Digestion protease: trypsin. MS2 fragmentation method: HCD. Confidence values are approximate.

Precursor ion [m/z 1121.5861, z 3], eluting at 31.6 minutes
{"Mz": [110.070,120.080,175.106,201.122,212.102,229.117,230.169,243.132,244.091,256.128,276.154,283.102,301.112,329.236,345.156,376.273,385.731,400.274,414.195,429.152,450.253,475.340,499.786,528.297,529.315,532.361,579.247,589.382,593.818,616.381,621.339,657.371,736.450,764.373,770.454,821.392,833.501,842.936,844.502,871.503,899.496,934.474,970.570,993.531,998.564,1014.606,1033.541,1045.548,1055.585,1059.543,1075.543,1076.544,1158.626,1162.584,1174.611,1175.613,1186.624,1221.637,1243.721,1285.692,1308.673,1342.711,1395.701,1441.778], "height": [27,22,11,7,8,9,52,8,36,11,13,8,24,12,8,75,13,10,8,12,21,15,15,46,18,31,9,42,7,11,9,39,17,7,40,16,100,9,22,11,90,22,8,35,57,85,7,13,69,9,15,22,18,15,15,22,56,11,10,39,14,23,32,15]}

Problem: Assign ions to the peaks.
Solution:
376.273 y1 +K[+229.1629]
475.340 y2 +V
532.361 y3 +G
589.382 y4 +G
736.450 y5 +F
833.501 y6 +P
993.531 y7 +C[+57.0215]
1221.637 y9 +VE
1308.673 y10 +S
1395.701 y11 +S
329.236 b1 +[+229.1629]-V
400.274 b2 +A
529.315 b3 +E
657.371 b4 +Q
770.454 b5 +L
899.496 b6 +E
998.564 b7 +V
1055.585 b8 +G
1186.624 b9 +M
1285.692 b10 +V
1342.711 b11 +G
1441.778 b12 +V
871.503 a6
970.570 a7
1158.626 a9
201.122 internal IS
229.117 internal EV
243.132 internal LE
244.091 internal NE
283.102 internal NEG-H2O
301.112 internal NEG
345.156 internal GMVG
414.195 internal NEGL
120.080 immonium F
230.169 cleaved tag

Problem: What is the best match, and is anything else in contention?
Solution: [+229.1629]-VAEQLEVGMVGVNEGLISSVEC[+57.0215]PFGGVK[+229.1629]
How sure: 99%